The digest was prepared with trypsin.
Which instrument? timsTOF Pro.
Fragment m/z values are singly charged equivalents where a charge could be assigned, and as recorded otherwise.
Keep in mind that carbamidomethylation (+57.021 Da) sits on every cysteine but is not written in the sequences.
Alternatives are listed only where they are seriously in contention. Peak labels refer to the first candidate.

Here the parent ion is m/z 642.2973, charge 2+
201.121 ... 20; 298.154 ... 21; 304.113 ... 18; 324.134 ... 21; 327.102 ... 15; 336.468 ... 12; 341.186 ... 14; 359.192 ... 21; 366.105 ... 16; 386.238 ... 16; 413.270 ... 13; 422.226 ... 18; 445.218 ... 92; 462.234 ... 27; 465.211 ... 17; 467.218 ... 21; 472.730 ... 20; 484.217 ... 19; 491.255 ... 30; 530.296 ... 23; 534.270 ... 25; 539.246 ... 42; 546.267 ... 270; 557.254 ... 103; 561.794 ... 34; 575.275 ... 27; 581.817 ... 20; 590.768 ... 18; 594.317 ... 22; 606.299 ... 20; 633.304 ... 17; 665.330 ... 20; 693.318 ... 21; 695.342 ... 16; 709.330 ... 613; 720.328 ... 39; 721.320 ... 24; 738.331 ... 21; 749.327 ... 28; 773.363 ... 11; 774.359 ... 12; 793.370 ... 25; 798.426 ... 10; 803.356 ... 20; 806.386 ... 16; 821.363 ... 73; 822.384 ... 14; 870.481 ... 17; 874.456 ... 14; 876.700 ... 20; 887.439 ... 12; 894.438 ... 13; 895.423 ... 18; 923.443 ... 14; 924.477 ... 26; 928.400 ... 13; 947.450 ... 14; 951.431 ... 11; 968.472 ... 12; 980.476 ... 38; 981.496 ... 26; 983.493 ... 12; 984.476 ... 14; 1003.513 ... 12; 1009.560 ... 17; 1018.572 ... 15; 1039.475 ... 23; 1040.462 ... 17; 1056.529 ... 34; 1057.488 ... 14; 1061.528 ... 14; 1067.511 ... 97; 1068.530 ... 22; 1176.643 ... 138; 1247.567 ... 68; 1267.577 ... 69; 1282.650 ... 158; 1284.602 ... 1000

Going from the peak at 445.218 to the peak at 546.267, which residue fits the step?
Observed 101.049, residue mass 101.048, matched to threonine (T).

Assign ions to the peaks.
298.154 = y3, 304.113 = b3, 359.192 = SGK[+86.0368] internal, 445.218 = y4, 462.234 = y7^2, 534.270 = y9^2, 546.267 = y5, 557.254 = b5-H2O, 575.275 = b5, 633.304 = precursor-H2O^2, 709.330 = y6, 720.328 = b6-H2O, 738.331 = b6, 821.363 = b7-H2O, 980.476 = y8, 1039.475 = b9-H2O, 1040.462 = b9-NH3, 1057.488 = b9, 1067.511 = y9

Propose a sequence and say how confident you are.
ESSGK[+86.0368]YTFAAH
Probability correct: 0.90

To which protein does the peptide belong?
Transmembrane emp24 domain-containing protein 2 (Tmed2, Q9R0Q3), residues 75 to 85.

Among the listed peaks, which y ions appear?
y3, y4, y5, y6, y7, y8 and y9.

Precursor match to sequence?
Calculated m/z 642.2988 implies an error of -2.3 ppm.